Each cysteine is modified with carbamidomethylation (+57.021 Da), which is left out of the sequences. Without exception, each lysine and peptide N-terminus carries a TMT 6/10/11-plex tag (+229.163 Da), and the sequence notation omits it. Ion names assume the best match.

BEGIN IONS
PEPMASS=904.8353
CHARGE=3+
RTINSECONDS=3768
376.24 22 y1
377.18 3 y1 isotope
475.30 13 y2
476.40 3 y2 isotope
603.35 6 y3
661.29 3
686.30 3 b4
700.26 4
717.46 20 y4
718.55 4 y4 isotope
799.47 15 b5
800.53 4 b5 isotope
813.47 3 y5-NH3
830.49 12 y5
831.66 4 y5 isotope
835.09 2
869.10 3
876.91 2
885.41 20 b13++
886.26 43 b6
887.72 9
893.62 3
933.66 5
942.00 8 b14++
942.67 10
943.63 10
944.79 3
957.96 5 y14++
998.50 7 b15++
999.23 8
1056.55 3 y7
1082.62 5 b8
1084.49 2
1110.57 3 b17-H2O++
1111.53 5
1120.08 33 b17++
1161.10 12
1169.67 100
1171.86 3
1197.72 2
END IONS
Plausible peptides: {"DQNVLSPVNCWNLLLNQVK": "very high, 99%"}
PTMs: only the fixed ones | Molecular formula: C115[13C]8H200N30[15N]2O34S | Theoretical neutral mass: 2711.4835 Da | Precursor mass error: +0.2 ppm | Matched intensity: 56% | Cleavages seen: 11 of 18 | Measured neutral mass: 2711.484 Da | Residues whose order the peaks leave open: D1-V4, P7-V8, N9-N12

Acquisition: The sample was sourced from Homo sapiens. The study evaluates how the choice of heating temperatures affects the sensitivity of the proteome integral solubility alteration (PISA) thermal shift assay. Human cell line lysate was treated with a ligand (here 10 mM NAD) or control, heated at selected temperatures (52 and 54 °C), and the soluble fractions were compared by TMT-based quantitative proteomics. Sample conditions: material: cell line lysate. Protease for the digest: trypsin. The instrument was Orbitrap Fusion, and the fragmentation method was CID. The fragment scans are low resolution (about ±0.5 m/z).